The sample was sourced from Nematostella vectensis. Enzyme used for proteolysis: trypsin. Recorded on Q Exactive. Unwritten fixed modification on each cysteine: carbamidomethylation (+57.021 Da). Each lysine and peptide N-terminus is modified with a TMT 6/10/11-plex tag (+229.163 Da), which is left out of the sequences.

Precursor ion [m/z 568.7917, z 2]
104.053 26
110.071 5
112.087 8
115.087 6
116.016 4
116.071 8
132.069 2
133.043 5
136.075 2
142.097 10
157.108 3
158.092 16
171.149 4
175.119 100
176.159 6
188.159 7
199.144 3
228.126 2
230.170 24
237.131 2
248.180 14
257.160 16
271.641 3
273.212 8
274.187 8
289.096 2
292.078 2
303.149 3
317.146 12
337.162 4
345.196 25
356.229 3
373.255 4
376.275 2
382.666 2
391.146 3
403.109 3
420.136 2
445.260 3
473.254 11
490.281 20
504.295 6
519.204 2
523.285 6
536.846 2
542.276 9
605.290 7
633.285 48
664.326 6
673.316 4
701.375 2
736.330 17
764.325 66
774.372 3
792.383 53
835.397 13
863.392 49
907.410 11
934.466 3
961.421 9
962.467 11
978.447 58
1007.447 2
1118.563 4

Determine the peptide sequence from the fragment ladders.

In neutral form, the 2+ precursor at m/z 568.7917 has a mass of 1135.569 Da.

Reading the y ions from the C-terminus, with water plus a proton (19.018) as the start:
y1 175.119: +156.101 = R
y2 274.187: +99.068 = V
y3 373.255: +99.068 = V
y4 504.295: +131.040 = M
y5 664.326: +160.031 = C(+57.02)
y6 792.383: +128.057 = Q
Last y ion to whole peptide (MH+): 344.19 = D with the terminal +229.16

b ions: N-terminus first, starting mass one proton (1.007):
b1 345.196: +344.189 = D with the terminal +229.16
b2 473.254: +128.058 = Q
b3 633.285: +160.031 = C(+57.02)
b4 764.325: +131.040 = M
b5 863.392: +99.067 = V
b6 962.467: +99.075 = V
The whole peptide (MH+ - H2O) lies 156.10 above the last b ion, matching R

The peptide assignment is DQCMVVR, for which the calculated mass is 1135.568 Da.

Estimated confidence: very high, 99%
Peak assignments:
y1 175.12
y2 274.19
y3 373.26
y4 504.30
y5 664.33
y6 792.38
b1 345.20
b2 473.25
b3 633.29
b4 764.33
b5 863.39
b6 962.47
y1-H2O 157.11
y1-NH3 158.09
y2-NH3 257.16
y3-NH3 356.23
a2 445.26
a3 605.29
a4 736.33
a5 835.40
a6 934.47
int VV-CO 171.15
int VV 199.14
int QC 289.10
int CM 292.08
int CMV 391.15
int QCM 420.14
int QCMV 519.20
imm M 104.05
imm R-NH3 112.09
imm C(cam) 133.04
intact tag 230.17